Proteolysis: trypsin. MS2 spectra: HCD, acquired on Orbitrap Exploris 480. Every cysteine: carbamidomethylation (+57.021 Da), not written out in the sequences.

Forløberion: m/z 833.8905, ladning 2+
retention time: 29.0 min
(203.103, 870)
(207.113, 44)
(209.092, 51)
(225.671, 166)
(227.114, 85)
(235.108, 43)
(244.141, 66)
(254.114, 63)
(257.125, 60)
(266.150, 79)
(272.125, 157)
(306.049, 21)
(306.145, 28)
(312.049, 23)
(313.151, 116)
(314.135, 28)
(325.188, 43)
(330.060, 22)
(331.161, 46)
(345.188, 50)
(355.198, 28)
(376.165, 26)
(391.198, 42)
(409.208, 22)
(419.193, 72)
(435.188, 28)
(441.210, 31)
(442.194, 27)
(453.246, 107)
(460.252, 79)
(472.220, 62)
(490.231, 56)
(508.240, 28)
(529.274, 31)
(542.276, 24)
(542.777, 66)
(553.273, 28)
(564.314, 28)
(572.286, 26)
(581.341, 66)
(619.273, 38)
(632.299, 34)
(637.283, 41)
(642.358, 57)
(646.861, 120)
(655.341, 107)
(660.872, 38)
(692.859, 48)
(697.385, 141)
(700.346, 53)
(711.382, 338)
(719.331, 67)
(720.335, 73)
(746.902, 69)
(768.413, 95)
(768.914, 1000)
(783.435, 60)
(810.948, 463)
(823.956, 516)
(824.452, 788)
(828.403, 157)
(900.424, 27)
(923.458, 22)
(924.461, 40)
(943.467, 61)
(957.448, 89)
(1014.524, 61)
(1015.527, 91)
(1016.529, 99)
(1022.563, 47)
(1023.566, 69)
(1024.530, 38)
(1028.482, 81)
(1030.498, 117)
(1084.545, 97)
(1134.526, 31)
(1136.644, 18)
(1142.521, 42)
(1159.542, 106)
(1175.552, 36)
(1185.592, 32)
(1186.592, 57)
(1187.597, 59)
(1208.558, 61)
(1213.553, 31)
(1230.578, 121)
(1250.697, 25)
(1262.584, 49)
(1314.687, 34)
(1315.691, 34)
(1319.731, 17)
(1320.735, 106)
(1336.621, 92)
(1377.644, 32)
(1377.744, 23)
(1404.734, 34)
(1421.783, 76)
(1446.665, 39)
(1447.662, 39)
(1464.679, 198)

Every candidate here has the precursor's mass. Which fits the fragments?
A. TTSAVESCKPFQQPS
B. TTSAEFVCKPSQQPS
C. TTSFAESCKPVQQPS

C fits best. Counting the matched b and y ions gives 6 for A, 8 for B and 14 for C.

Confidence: very high
Ions assigned: 203.103 is b(2) | 272.125 is b(3)-H2O | 306.145 is internal SFA | 313.151 is y(3)-H2O | 314.135 is y(3)-NH3 | 325.188 is internal PVQ | 331.161 is y(3) | 376.165 is internal SCK | 419.193 is b(4)-H2O | 435.188 is internal SFAE | 441.210 is y(4)-H2O | 442.194 is y(4)-NH3 | 453.246 is internal PVQQ | 490.231 is b(5)-H2O | 508.240 is b(5) | 619.273 is b(6)-H2O | 637.283 is b(6) | 655.341 is y(6) | 783.435 is y(7) | 943.467 is y(8) | 1030.498 is y(9) | 1142.521 is y(10)-NH3 | 1159.542 is y(10) | 1208.558 is b(11) | 1213.553 is y(11)-NH3 | 1230.578 is y(11) | 1336.621 is b(12) | 1377.644 is y(12) | 1446.665 is b(13)-H2O | 1447.662 is b(13)-NH3 | 1464.679 is b(13)